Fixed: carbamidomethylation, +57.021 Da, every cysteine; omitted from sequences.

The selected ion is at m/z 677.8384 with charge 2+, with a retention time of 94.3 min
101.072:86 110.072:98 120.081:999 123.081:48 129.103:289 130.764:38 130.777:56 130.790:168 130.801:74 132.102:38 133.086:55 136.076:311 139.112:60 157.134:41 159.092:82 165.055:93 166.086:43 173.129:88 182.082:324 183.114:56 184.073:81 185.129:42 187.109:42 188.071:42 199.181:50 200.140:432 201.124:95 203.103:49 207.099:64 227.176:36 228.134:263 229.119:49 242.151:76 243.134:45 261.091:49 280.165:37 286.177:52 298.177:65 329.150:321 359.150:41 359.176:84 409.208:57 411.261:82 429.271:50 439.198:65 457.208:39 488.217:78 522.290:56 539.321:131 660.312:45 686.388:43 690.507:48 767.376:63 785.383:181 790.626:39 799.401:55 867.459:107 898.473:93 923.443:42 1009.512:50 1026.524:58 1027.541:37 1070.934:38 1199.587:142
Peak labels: y1 +Y (182.082), y2 +F (329.150), y3 +Q (457.208), y7 (867.459), b2 +NI (228.134), b3 +M (359.176), b4 +E (488.217), b7 +PSL (785.383), b8 +L (898.473), b9 +Q (1026.524), y3-H2O (439.198), b7-H2O (767.376), b9-NH3 (1009.512), a2 (200.140), internal SL-CO (173.129), internal SL-H2O (183.114), internal LL-CO (199.181), internal SL (201.124), internal LL (227.176), internal LQ (242.151), internal ME (261.091), internal PSL-H2O (280.165), internal PSL (298.177), internal PSLL (411.261), internal PSLLQ (539.321), internal PSLLQF (686.388), imm(Q) (101.072), imm(F) (120.081), imm(Y) (136.076)
Peptide call: NIMEPSLLQFY (confidence 0.99)
Molecular formula: C63H95N13O18S; Theoretical neutral mass: 1353.6639 Da; Error: -1.2 ppm; Observed mass: 1353.662 Da; Order taken from the database: N1-I2, P5-L7

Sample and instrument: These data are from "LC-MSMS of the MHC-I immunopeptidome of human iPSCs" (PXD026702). The sample analysed here came from Homo sapiens. Digestion enzyme: none used. What were the spectra measured on? Q Exactive HF.